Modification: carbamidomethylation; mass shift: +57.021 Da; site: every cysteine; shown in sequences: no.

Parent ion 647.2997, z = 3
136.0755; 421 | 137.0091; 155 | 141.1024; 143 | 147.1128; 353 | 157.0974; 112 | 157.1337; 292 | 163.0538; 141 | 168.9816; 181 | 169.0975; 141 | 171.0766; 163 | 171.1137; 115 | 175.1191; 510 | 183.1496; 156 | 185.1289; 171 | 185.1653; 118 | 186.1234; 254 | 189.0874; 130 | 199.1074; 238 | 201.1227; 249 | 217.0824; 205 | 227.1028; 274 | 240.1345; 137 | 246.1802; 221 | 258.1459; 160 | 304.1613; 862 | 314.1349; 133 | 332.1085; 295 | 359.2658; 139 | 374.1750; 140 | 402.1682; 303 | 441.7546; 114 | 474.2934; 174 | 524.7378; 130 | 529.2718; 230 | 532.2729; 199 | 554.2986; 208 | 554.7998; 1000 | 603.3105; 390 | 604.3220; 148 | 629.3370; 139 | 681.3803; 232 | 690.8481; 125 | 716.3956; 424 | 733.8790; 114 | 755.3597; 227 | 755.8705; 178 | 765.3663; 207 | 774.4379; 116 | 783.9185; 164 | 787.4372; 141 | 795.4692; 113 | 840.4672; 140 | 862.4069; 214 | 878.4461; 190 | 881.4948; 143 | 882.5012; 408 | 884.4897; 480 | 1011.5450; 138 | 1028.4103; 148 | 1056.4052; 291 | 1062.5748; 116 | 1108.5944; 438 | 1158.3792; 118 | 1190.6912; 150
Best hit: TDDVEATSSQPALALDER + a sodium ion in place of a proton (+21.982 Da) (site open)
Certainty: 90%
Other possibilities: none
Observed mass: 1938.877 Da
Marked peaks:
136.0755; 421 [unknown] | 137.0091; 155 [unknown] | 141.1024; 143 [unknown] | 147.1128; 353 [unknown] | 157.0974; 112 [unknown] | 157.1337; 292 [unknown] | 163.0538; 141 [unknown] | 168.9816; 181 [unknown] | 169.0975; 141 [unknown] | 171.0766; 163 [unknown] | 171.1137; 115 [unknown] | 175.1191; 510 [y1] | 183.1496; 156 [unknown] | 185.1289; 171 [unknown] | 185.1653; 118 [unknown] | 186.1234; 254 [unknown] | 189.0874; 130 [a2] | 199.1074; 238 [unknown] | 201.1227; 249 [unknown] | 217.0824; 205 [b2] | 227.1028; 274 [unknown] | 240.1345; 137 [unknown] | 246.1802; 221 [unknown] | 258.1459; 160 [unknown] | 304.1613; 862 [y2] | 314.1349; 133 [unknown] | 332.1085; 295 [b3] | 359.2658; 139 [unknown] | 374.1750; 140 [unknown] | 402.1682; 303 [y3-17] | 441.7546; 114 [unknown] | 474.2934; 174 [unknown] | 524.7378; 130 [unknown] | 529.2718; 230 [unknown] | 532.2729; 199 [y4] | 554.2986; 208 [unknown] | 554.7998; 1000 [unknown] | 603.3105; 390 [y5] | 604.3220; 148 [unknown] | 629.3370; 139 [unknown] | 681.3803; 232 [unknown] | 690.8481; 125 [unknown] | 716.3956; 424 [y6] | 733.8790; 114 [unknown] | 755.3597; 227 [y14^2] | 755.8705; 178 [unknown] | 765.3663; 207 [unknown] | 774.4379; 116 [unknown] | 783.9185; 164 [unknown] | 787.4372; 141 [y7] | 795.4692; 113 [unknown] | 840.4672; 140 [unknown] | 862.4069; 214 [y16^2] | 878.4461; 190 [unknown] | 881.4948; 143 [unknown] | 882.5012; 408 [unknown] | 884.4897; 480 [y8] | 1011.5450; 138 [unknown] | 1028.4103; 148 [a10] | 1056.4052; 291 [b10] | 1062.5748; 116 [unknown] | 1108.5944; 438 [unknown] | 1158.3792; 118 [unknown] | 1190.6912; 150 [unknown]

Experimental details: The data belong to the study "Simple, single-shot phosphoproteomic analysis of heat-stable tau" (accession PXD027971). Species listed for the study: Macaca mulatta and Rattus norvegicus. Sample conditions: material: dorsolateral prefrontal cortex; time: 28.6 years of age; age group: aged; extract: heat-stable fraction, total lysate (unenriched). The digest was prepared with trypsin. The experiment used Q Exactive as its mass spectrometer.